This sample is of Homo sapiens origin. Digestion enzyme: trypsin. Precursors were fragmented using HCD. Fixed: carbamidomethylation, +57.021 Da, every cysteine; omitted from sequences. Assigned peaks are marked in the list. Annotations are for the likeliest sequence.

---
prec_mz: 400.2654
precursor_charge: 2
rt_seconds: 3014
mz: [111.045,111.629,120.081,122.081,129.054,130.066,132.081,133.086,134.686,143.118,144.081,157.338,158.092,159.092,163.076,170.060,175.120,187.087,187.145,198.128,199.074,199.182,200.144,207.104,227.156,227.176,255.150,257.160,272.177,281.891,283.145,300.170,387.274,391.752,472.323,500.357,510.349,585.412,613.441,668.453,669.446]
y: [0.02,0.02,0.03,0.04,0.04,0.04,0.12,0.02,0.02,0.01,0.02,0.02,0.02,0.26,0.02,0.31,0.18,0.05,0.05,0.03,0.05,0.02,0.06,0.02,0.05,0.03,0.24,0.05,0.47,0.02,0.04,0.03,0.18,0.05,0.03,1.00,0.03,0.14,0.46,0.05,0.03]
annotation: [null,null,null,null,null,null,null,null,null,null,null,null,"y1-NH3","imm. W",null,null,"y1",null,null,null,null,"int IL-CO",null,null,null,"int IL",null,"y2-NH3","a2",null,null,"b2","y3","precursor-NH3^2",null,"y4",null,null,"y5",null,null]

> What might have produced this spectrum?
WILIVR - highly likely, 95%

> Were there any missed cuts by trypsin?
No missed sites.

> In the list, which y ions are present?
y1, y3, y4 and y5.

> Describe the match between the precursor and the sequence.
The theoretical value, m/z 400.2631, yields a relative error of +5.8 ppm.